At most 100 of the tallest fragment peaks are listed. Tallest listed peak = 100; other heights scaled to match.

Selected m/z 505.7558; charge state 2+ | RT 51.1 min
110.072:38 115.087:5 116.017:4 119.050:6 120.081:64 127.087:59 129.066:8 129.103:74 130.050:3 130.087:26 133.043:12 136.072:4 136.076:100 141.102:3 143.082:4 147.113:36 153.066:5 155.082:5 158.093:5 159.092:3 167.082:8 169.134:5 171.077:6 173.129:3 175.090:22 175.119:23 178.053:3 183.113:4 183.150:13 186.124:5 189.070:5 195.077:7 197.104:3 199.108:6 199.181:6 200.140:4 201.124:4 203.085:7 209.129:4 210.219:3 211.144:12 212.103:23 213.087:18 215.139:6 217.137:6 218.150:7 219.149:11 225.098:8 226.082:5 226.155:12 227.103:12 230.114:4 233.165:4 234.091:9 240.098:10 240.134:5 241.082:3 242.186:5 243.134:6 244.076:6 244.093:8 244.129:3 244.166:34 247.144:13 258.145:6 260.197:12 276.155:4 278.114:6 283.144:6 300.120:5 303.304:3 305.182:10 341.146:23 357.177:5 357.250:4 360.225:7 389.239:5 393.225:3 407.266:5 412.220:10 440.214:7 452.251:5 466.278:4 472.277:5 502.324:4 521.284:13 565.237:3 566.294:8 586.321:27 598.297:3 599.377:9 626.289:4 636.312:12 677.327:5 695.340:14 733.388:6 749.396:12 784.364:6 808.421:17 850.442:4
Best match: AMIENFSAK - 99%
PTMs: none | Mass error: +6.7 ppm | Backbone bonds with an ion: 7 of 8 | Residues whose order the peaks leave open: A1-M2
Peak labels: 120.08: imm. F, 129.10: y1-H2O+, 130.09: y1-NH3+, 147.11: y1+, 175.09: a2+, 200.14: y2-H2O+, 201.12: y2-NH3+, 203.09: b2+, 218.15: y2+, 305.18: y3+, 357.18: internal IEN, 452.25: y4+, 566.29: y5+, 677.33: y6-H2O+, 695.34: y6+, 808.42: y7+

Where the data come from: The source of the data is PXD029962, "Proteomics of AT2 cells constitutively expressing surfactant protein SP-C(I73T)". Organism of origin: Mus musculus. Recorded for this sample: strain: C57BL/6J; material: isolated lung alveolar type 2 cells; genotype: wild type (WT/CreERT). Digestion protease: trypsin. Spectra from Q Exactive HF, fragmentation method HCD.